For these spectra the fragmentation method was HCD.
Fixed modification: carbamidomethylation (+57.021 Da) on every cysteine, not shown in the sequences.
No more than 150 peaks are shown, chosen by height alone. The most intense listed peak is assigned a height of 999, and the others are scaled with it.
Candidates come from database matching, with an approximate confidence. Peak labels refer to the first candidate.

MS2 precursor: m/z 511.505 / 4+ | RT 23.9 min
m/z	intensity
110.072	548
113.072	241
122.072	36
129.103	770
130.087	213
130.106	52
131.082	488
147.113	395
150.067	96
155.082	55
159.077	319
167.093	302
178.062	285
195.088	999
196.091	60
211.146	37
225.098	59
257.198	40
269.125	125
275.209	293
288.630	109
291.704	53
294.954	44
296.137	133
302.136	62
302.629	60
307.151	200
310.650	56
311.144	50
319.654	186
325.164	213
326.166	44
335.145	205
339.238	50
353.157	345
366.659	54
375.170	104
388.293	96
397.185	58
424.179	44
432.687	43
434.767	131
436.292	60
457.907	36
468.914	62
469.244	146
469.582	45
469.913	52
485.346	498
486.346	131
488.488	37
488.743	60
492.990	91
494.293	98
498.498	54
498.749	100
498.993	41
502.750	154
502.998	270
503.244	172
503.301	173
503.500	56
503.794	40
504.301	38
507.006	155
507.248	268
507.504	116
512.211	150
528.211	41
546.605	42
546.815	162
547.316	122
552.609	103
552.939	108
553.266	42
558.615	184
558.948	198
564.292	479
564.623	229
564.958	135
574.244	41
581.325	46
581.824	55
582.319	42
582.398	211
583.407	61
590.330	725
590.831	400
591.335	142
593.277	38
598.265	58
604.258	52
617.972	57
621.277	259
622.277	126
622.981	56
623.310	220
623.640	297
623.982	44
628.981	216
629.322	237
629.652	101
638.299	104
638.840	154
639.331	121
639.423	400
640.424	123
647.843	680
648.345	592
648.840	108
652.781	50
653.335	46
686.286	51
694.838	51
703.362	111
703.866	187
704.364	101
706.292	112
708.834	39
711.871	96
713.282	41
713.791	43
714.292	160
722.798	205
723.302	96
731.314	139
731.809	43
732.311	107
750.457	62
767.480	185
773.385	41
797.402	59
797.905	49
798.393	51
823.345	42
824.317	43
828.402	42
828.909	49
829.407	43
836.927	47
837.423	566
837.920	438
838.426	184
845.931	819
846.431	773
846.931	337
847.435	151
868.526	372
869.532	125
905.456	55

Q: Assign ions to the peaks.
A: y1 = 147.113; y2 = 275.209; y3 = 388.293; y4 = 485.346; y5 = 582.398; y5^2+ = 291.704; y6 = 639.423; y7 = 767.480; y8 = 868.526; y8^2+ = 434.767; y9^2+ = 503.301; y10^2+ = 546.815; y11^2+ = 590.330; y12^2+ = 647.843; y13^2+ = 711.871; y15^2+ = 797.402; y16^2+ = 845.931; y16^3+ = 564.292; y18^3+ = 628.981; b2 = 159.077; b4 = 353.157; b7 = 621.277; b7^2+ = 311.144; b8^2+ = 375.170; b9^2+ = 432.687; b15^2+ = 731.314; y1-18 = 129.103; y1-17 = 130.087; y2-18 = 257.198; y7-17 = 750.457; y9-18^2+ = 494.293; y11-18^2+ = 581.325; y12-18^2+ = 638.840; y12-17^2+ = 639.331; y13-17^2+ = 703.362; y16-18^2+ = 836.927; y16-17^2+ = 837.423; y17-18^2+ = 905.456; b4-18 = 335.145; b7-18^2+ = 302.136; b7-17^2+ = 302.629; b8-17^2+ = 366.659; b15-17^2+ = 722.798; a2 = 131.082; a4 = 325.164; a7 = 593.277; prec-18^4+ = 507.006; prec-17^4+ = 507.248; internal-PG = 155.082; internal-GH-28 = 167.093; internal-GH = 195.088; internal-PL = 211.146; internal-SH = 225.098; internal-PGN = 269.125; internal-TGH = 296.137; internal-PLK = 339.238; internal-PGNQ = 397.185; internal-PPLK = 436.292; internal-PGNQD = 512.211; imm(H) = 110.072; y1-18 isotope = 130.106; internal-GH isotope = 196.091; a4 isotope = 326.166; y4 isotope = 486.346; prec-17^4+ isotope = 507.504; y10^2+ isotope = 547.316; y16^3+ isotope = 564.623; y16^3+ 2nd isotope = 564.958; y11-18^2+ isotope = 581.824; y5 isotope = 583.407; y11^2+ isotope = 590.831; y11^2+ 2nd isotope = 591.335; b7 isotope = 622.277; y6 isotope = 640.424; y12^2+ isotope = 648.345; y13-17^2+ isotope = 703.866; y13-17^2+ 2nd isotope = 704.364; b15-17^2+ isotope = 723.302; y15^2+ isotope = 797.905; y16-17^2+ isotope = 837.920; y16-17^2+ 2nd isotope = 838.426; y16^2+ isotope = 846.431; y16^2+ 2nd isotope = 846.931; y16^2+ 3rd isotope = 847.435; y8 isotope = 869.532

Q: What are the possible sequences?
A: GTGHPGNQDSSHTQGPPLKK [confident]

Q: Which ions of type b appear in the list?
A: b2, b4, b7, b8, b9 and b15.

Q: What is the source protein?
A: Cyclin-dependent kinase 8 (CDK8, P49336), residues 384 to 403.